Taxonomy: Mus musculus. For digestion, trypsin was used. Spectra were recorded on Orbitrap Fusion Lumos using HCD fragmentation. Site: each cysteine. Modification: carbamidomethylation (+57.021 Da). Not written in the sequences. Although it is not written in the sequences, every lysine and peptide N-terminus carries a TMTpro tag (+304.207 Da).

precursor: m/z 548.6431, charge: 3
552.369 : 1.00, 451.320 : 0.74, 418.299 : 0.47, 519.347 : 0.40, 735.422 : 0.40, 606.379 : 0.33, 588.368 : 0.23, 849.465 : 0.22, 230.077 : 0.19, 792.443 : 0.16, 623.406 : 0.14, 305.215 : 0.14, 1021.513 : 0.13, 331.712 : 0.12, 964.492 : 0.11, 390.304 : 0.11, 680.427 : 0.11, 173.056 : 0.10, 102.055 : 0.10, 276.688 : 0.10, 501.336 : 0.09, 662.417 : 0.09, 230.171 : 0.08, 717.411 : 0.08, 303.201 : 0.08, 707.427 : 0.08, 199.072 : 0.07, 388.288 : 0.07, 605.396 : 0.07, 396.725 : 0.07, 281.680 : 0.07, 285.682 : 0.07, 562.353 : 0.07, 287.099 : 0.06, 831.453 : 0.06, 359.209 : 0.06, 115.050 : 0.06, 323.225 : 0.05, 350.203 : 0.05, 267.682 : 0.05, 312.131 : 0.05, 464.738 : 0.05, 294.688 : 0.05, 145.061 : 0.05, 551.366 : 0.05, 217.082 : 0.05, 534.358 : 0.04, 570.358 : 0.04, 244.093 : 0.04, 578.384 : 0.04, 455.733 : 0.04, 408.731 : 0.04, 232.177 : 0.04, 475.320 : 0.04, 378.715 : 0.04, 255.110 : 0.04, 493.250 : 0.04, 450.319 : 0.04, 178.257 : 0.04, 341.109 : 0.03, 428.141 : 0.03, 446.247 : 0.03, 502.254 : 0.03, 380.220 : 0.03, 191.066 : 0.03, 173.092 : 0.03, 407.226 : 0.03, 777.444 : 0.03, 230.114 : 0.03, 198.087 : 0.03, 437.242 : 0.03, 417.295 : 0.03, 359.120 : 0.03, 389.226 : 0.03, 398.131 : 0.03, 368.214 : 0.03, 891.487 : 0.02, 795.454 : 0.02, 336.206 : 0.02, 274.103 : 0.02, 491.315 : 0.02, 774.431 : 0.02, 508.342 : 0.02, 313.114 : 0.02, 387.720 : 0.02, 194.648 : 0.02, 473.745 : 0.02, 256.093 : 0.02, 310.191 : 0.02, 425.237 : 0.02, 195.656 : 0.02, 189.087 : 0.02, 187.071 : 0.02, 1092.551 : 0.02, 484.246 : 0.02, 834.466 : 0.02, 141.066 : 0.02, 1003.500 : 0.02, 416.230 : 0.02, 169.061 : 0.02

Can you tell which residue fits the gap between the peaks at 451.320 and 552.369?
Observed 101.049, residue mass 101.048, matched to threonine (T).

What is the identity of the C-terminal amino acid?
Lysine (K).

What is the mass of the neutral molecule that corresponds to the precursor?
1642.907 Da, i.e. (m/z − 1.00728) × 3.

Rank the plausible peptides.
ITSEGGDGATK (0.99)

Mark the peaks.
m/z 451.320: y1
m/z 552.369: y2
m/z 276.688: y2²⁺
m/z 623.406: y3
m/z 680.427: y4
m/z 795.454: y5
m/z 418.299: b1
m/z 519.347: b2
m/z 606.379: b3
m/z 735.422: b4
m/z 792.443: b5
m/z 849.465: b6
m/z 964.492: b7
m/z 1021.513: b8
m/z 1092.551: b9
m/z 534.358: y2-H2O
m/z 267.682: y2-H2O²⁺
m/z 605.396: y3-H2O
m/z 303.201: y3-H2O²⁺
m/z 662.417: y4-H2O
m/z 331.712: y4-H2O²⁺
m/z 777.444: y5-H2O
m/z 389.226: y5-H2O²⁺
m/z 834.466: y6-H2O
m/z 891.487: y7-H2O
m/z 446.247: y7-H2O²⁺
m/z 501.336: b2-H2O
m/z 588.368: b3-H2O
m/z 717.411: b4-H2O
m/z 774.431: b5-H2O
m/z 831.453: b6-H2O
m/z 1003.500: b8-H2O
m/z 390.304: a1
m/z 578.384: a3
m/z 707.427: a4
m/z 115.050: int. GG
m/z 145.061: int. GD-CO
m/z 169.061: int. EG-H2O
m/z 173.056: int. GD
m/z 173.092: int. AT
m/z 187.071: int. EG
m/z 189.087: int. TS
m/z 199.072: int. SE-H2O
m/z 217.082: int. SE
m/z 230.077: int. GGD
m/z 230.114: int. GAT
m/z 244.093: int. EGG
m/z 256.093: int. SEG-H2O
m/z 274.103: int. SEG
m/z 287.099: int. GGDG
m/z 359.120: int. EGGD
m/z 102.055: Imm-E
m/z 305.215: whole tag